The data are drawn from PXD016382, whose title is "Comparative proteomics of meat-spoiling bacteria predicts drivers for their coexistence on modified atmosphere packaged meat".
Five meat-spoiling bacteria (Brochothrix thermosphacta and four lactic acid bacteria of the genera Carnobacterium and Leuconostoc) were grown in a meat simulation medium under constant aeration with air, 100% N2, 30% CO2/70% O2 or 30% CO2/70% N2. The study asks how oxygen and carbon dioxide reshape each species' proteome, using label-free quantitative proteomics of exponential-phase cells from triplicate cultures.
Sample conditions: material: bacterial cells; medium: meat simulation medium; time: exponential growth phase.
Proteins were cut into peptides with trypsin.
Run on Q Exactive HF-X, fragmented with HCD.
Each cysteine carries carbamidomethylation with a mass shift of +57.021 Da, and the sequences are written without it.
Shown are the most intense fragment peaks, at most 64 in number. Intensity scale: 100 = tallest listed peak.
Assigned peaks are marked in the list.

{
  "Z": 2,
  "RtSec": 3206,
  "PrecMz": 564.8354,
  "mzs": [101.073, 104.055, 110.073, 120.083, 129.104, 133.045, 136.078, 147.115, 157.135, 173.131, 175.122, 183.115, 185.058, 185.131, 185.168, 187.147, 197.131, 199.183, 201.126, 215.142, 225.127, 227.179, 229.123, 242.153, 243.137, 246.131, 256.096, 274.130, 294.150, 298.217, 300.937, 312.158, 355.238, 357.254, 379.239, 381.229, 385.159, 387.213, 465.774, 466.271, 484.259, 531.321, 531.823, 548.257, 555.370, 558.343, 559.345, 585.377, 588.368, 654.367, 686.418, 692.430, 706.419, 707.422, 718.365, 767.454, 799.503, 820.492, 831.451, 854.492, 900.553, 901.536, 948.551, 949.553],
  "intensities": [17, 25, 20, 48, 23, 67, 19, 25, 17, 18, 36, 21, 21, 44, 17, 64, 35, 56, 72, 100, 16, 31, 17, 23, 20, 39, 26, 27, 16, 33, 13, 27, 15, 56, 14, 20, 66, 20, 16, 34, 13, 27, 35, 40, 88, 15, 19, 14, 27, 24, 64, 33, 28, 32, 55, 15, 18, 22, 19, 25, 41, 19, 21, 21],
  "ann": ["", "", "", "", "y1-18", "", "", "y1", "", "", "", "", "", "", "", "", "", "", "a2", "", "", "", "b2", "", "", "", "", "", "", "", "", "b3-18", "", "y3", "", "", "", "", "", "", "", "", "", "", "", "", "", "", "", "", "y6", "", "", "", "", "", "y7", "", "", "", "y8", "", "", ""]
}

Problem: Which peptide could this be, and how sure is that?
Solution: EVTITLDPLK
Chance of being right: 0.99
Runners-up: none
Looks chimeric with: ELCLLIQQHPGLLR/3 at m/z 564.00, with 175.122: y1, 243.137: b2, 555.370: y5, 692.430: y6, 820.492: y7, 948.551: y8